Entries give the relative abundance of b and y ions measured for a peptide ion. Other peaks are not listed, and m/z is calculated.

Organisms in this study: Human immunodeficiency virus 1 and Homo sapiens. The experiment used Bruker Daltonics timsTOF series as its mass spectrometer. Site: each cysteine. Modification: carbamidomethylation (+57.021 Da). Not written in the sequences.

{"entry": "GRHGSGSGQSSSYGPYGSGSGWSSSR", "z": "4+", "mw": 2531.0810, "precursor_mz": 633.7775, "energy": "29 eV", "mass_to_charge": [653.282, 622.294, 679.316, 811.348, 348.662, 436.215, 543.240, 696.317, 911.408, 947.404, 262.151, 824.376, 855.367, 811.851, 967.423, 910.401, 624.771, 340.162, 499.724, 823.369, 1130.486], "i": [1.00, 0.62, 0.61, 0.37, 0.34, 0.34, 0.33, 0.32, 0.31, 0.30, 0.26, 0.26, 0.26, 0.25, 0.25, 0.24, 0.23, 0.20, 0.20, 0.19, 0.19], "annotation": ["b14 2+", "y5", "y6", "y16 2+", "b8 2+", "y4", "b12 2+", "b8", "b10", "y19 2+", "y2", "b9", "b18 2+", "b17 2+", "y10", "y9", "b13 2+", "y6 2+", "b11 2+", "y8", "y11"]}

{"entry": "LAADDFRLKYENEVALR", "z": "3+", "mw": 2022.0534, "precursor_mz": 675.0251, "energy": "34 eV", "mass_to_charge": [830.437, 919.973, 458.309, 955.492, 695.894, 826.941, 561.301, 884.455, 902.473, 371.193, 587.351, 415.722, 661.841, 769.428, 868.436, 288.203, 486.219, 701.394, 256.166, 993.500, 597.319, 617.843, 1121.595, 1234.679, 783.383, 515.788, 718.862, 1030.568, 294.179, 359.240, 633.288, 789.389, 832.918], "i": [1.00, 0.72, 0.71, 0.66, 0.58, 0.53, 0.46, 0.43, 0.39, 0.38, 0.38, 0.37, 0.37, 0.36, 0.34, 0.32, 0.31, 0.24, 0.23, 0.23, 0.23, 0.22, 0.22, 0.22, 0.21, 0.19, 0.19, 0.19, 0.17, 0.17, 0.15, 0.15, 0.14], "annotation": ["y7", "y15 2+", "y4", "y16 2+", "y11 2+", "y13 2+", "y9 2+", "y14 2+", "b8", "b4", "y5", "y7 2+", "b11 2+", "y12 2+", "b15 2+", "y2", "b5", "y6", "b3", "y8", "b10 2+", "y10 2+", "y9", "y10", "b13 2+", "b9 2+", "b12 2+", "b9", "y5 2+", "y3", "b6", "b7", "b14 2+"]}

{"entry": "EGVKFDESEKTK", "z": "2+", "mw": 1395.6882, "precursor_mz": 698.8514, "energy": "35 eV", "mass_to_charge": [592.330, 248.160, 983.468, 1149.542, 561.303, 376.255, 721.373, 414.235, 805.373, 676.330, 1111.563, 836.400, 892.405], "i": [1.00, 0.86, 0.74, 0.62, 0.58, 0.57, 0.51, 0.47, 0.42, 0.41, 0.38, 0.36, 0.36], "annotation": ["y5", "y2", "y8", "b10", "b5", "y3", "y6", "b4", "b7", "b6", "y9", "y7", "b8"]}

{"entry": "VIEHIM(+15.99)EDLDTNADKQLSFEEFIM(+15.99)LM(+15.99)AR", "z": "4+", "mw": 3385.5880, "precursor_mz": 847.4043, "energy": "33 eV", "mass_to_charge": [457.235, 393.191, 653.311, 659.812, 749.348, 766.395, 506.276, 521.757, 586.278, 1042.506, 246.156, 1171.549, 434.715, 739.381, 383.701, 1173.052, 656.808, 1312.609, 703.328, 606.284, 1311.107, 1211.561, 759.870, 934.938, 1108.531, 913.463, 1034.996, 1096.534, 1237.573, 980.979, 991.480], "i": [1.00, 0.83, 0.73, 0.63, 0.59, 0.53, 0.47, 0.44, 0.43, 0.42, 0.41, 0.41, 0.34, 0.33, 0.32, 0.32, 0.32, 0.31, 0.30, 0.29, 0.29, 0.28, 0.27, 0.27, 0.27, 0.26, 0.26, 0.26, 0.26, 0.24, 0.18], "annotation": ["y7 2+", "y3", "y5", "y10 2+", "b13 2+", "y6", "y4", "y8 2+", "y9 2+", "y8", "y2", "y9", "b7 2+", "b6", "y6 2+", "b20 2+", "b11 2+", "b11", "y11 2+", "b10 2+", "b22 2+", "b10", "y12 2+", "b16 2+", "b19 2+", "y7", "b18 2+", "b9", "b21 2+", "y16 2+", "b17 2+"]}

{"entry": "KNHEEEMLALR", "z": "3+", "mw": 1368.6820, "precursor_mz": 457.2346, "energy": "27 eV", "mass_to_charge": [359.240, 472.324, 509.247, 898.372, 603.365, 767.332, 449.690, 732.407, 431.229, 621.301, 319.648, 638.289, 288.203, 380.204, 861.450], "i": [1.00, 0.64, 0.61, 0.50, 0.46, 0.43, 0.40, 0.39, 0.38, 0.38, 0.36, 0.36, 0.33, 0.33, 0.27], "annotation": ["y3", "y4", "b4", "b7", "y5", "b6", "b7 2+", "y6", "y7 2+", "y10 2+", "b5 2+", "b5", "y2", "b3", "y7"]}

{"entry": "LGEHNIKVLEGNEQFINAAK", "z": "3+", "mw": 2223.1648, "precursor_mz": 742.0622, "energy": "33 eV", "mass_to_charge": [663.382, 791.441, 1034.526, 289.187, 403.230, 396.224, 332.195, 396.722, 667.341, 891.505, 460.745, 516.314, 837.465, 300.155, 546.278, 664.341, 717.373, 551.257, 218.150, 780.923, 792.436, 1220.591, 219.111, 437.214, 716.875, 968.500, 610.799, 920.484, 1091.548, 517.767, 1004.018], "i": [1.00, 0.93, 0.85, 0.79, 0.77, 0.74, 0.73, 0.71, 0.63, 0.63, 0.59, 0.54, 0.54, 0.52, 0.50, 0.50, 0.50, 0.49, 0.46, 0.46, 0.45, 0.45, 0.42, 0.41, 0.41, 0.41, 0.40, 0.40, 0.39, 0.38, 0.30], "annotation": ["y6", "y7", "y9", "y3", "y4", "y7 2+", "y6 2+", "b7 2+", "y12 2+", "b8", "y8 2+", "y5", "y15 2+", "b3", "y10 2+", "b6", "b13 2+", "b5", "y2", "y14 2+", "b7", "y11", "b4 2+", "b4", "y13 2+", "b17 2+", "y11 2+", "y8", "y10", "y9 2+", "b18 2+"]}

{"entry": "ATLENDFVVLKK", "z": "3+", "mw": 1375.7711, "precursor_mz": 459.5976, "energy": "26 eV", "mass_to_charge": [602.850, 481.787, 848.524, 367.252, 546.308, 275.208, 388.292, 733.497, 962.567, 653.374, 586.429, 1091.609, 415.219, 487.360, 529.262, 644.289], "i": [1.00, 0.80, 0.72, 0.55, 0.50, 0.46, 0.46, 0.46, 0.36, 0.35, 0.33, 0.33, 0.32, 0.32, 0.32, 0.28], "annotation": ["y10 2+", "y8 2+", "y7", "y6 2+", "y9 2+", "y2", "y3", "y6", "y8", "y11 2+", "y5", "y9", "b4", "y4", "b5", "b6"]}

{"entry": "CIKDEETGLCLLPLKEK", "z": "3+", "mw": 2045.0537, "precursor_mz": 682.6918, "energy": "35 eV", "mass_to_charge": [467.203, 614.387, 727.471, 886.977, 933.398, 500.797, 523.745, 840.555, 557.339, 775.329, 438.692, 1000.586, 1113.670, 660.302, 274.122, 950.481, 603.760, 1046.482, 700.895, 765.371, 276.155, 404.250, 517.334, 636.373, 1400.782, 585.849, 716.844, 1642.818], "i": [1.00, 0.87, 0.78, 0.72, 0.63, 0.58, 0.57, 0.54, 0.53, 0.51, 0.49, 0.48, 0.47, 0.44, 0.43, 0.43, 0.40, 0.35, 0.33, 0.33, 0.32, 0.29, 0.29, 0.28, 0.28, 0.26, 0.25, 0.21], "annotation": ["b8 2+", "y5", "y6", "y15 2+", "b8", "y8 2+", "b9 2+", "y7", "y9 2+", "b6", "b7 2+", "y8", "y9", "b11 2+", "b2", "b16 2+", "b10 2+", "b9", "y12 2+", "b13 2+", "y2", "y3", "y4", "y11 2+", "y12", "y10 2+", "b12 2+", "b14"]}

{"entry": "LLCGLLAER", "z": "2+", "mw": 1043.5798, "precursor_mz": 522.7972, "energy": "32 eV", "mass_to_charge": [818.419, 658.388, 488.283, 444.228, 601.367, 375.199, 227.175, 931.503, 387.206], "i": [1.00, 0.68, 0.48, 0.31, 0.31, 0.26, 0.23, 0.23, 0.18], "annotation": ["y7", "y6", "y4", "b4", "y5", "y3", "b2", "y8", "b3"]}

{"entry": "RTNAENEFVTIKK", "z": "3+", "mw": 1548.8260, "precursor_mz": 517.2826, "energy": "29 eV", "mass_to_charge": [481.720, 686.322, 443.236, 815.364, 588.408, 489.340, 275.208, 372.199, 388.292, 572.279, 368.242, 258.156, 245.173, 343.664, 554.306, 489.785, 735.476, 581.778, 408.186, 978.562, 962.433, 864.519], "i": [1.00, 0.85, 0.77, 0.73, 0.71, 0.69, 0.64, 0.57, 0.57, 0.54, 0.51, 0.48, 0.44, 0.42, 0.42, 0.41, 0.41, 0.37, 0.36, 0.33, 0.30, 0.27], "annotation": ["b8 2+", "b6", "b4", "b7", "y5", "y4", "y2", "b3", "y3", "b5", "y6 2+", "b2", "y4 2+", "b6 2+", "y9 2+", "y8 2+", "y6", "b10 2+", "b7 2+", "y8", "b8", "y7"]}

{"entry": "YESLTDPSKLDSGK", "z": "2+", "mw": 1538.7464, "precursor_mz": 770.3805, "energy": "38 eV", "mass_to_charge": [831.457, 519.277, 291.166, 380.145, 406.193, 1160.616, 1247.648, 1047.532, 709.304, 946.484, 594.277], "i": [1.00, 0.88, 0.70, 0.65, 0.60, 0.60, 0.57, 0.55, 0.48, 0.48, 0.45], "annotation": ["y8", "y5", "y3", "b3", "y4", "y11", "y12", "y10", "b6", "y9", "b5"]}

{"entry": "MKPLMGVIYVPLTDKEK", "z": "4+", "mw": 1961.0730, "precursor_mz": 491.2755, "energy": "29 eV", "mass_to_charge": [830.462, 658.341, 415.735, 404.250, 733.409, 519.277, 1033.557, 757.410, 601.320, 603.342, 620.325], "i": [1.00, 0.92, 0.74, 0.66, 0.62, 0.59, 0.54, 0.52, 0.51, 0.49, 0.44], "annotation": ["y7", "b6", "y7 2+", "y3", "y6", "y4", "b9", "b7", "b5", "y10 2+", "y5"]}

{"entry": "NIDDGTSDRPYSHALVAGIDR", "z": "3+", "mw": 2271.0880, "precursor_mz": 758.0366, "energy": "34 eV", "mass_to_charge": [729.816, 372.224, 1022.988, 743.441, 515.210, 476.272, 630.357, 818.316, 828.926, 649.846, 765.334, 965.474, 460.251, 1079.530, 879.450, 458.188, 343.161, 814.478], "i": [1.00, 0.95, 0.93, 0.91, 0.86, 0.84, 0.84, 0.71, 0.64, 0.63, 0.61, 0.53, 0.46, 0.43, 0.42, 0.41, 0.36, 0.36], "annotation": ["b13 2+", "y7 2+", "y19 2+", "y7", "b5", "y9 2+", "y6", "b8", "y15 2+", "y12 2+", "b14 2+", "y18 2+", "y4", "y20 2+", "y16 2+", "b4", "b3", "y8"]}